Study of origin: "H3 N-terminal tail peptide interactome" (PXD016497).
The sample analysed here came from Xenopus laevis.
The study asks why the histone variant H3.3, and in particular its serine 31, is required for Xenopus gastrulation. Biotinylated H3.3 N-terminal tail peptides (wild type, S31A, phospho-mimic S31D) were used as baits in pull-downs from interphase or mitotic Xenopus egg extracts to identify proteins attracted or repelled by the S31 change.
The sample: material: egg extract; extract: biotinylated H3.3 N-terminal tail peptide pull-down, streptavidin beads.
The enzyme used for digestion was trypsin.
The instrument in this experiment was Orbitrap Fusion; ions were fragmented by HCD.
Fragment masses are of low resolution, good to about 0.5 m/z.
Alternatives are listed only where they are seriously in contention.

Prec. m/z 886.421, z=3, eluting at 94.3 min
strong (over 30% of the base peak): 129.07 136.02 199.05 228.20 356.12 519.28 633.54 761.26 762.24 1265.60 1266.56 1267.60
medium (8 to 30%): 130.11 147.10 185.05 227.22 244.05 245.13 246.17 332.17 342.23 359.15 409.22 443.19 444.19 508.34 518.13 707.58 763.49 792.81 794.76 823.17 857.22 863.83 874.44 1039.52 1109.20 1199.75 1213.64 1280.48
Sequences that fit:
#1 VQQYPFSADQDLPETDWEVYVK, 99%
Share of listed intensity explained: 45%
From protein: Replication factor C subunit 3 (rfc3.L, Q4QQP4)
Measured neutral mass: 2656.241 Da
Fragment assignments:
* 147.10 = y1
* 246.17 = y2
* 409.22 = y3
* 508.34 = y4
* 1039.52 = y8
* 1265.60 = y10
* 633.54 = y10 2+
* 356.12 = b3
* 519.28 = b4
* 129.07 = y1-H2O
* 228.20 = b2 or y2-H2O
* 136.02 = imm Y
* 1266.56 = y10 iso1